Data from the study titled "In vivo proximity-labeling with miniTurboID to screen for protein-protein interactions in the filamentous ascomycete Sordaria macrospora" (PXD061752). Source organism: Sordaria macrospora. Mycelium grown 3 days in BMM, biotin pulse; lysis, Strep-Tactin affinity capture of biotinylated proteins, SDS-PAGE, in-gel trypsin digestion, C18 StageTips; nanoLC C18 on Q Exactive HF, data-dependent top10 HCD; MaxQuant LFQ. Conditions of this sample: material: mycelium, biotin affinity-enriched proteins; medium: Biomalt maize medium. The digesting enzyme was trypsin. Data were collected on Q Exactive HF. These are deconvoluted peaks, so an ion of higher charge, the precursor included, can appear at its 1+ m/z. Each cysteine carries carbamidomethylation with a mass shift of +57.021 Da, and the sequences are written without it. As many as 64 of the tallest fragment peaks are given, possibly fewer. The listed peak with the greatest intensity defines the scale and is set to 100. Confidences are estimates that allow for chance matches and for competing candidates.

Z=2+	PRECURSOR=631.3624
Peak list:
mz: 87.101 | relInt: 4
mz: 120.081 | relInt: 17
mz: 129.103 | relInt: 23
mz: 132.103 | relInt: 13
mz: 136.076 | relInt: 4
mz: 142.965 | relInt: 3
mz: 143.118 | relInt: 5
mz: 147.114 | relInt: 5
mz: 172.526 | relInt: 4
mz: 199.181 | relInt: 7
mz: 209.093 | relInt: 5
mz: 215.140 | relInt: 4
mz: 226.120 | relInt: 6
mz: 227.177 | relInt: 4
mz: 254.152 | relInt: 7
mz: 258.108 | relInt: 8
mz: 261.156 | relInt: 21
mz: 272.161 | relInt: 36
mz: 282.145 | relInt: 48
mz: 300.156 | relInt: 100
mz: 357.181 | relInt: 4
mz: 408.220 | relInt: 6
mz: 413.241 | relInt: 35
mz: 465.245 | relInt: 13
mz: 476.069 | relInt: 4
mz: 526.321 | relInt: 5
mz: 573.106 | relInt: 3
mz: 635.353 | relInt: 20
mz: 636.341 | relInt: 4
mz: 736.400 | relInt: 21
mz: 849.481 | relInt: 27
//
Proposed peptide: [Formyl]-ASLILTGLGFNK [80%] / AS[Formyl]LILTGLGFNK [5%]
Positional isomers that this scan does not fully resolve.
Taxon: Sordaria macrospora | Measured neutral mass: 1260.710 Da
Marked peaks for the leading candidate: 300.156: b3; 282.145: b3-H2O; 272.161: a3; 413.241: b4; 849.481: y8; 129.103: y1-H2O; 736.400: y7; 261.156: y2; 635.353: y6; 120.081: imm F; 465.245: y4; 199.181: LI-CO internal; 408.220: y3; 147.114: y1; 526.321: b5; 227.177: LI internal; 215.140: LT internal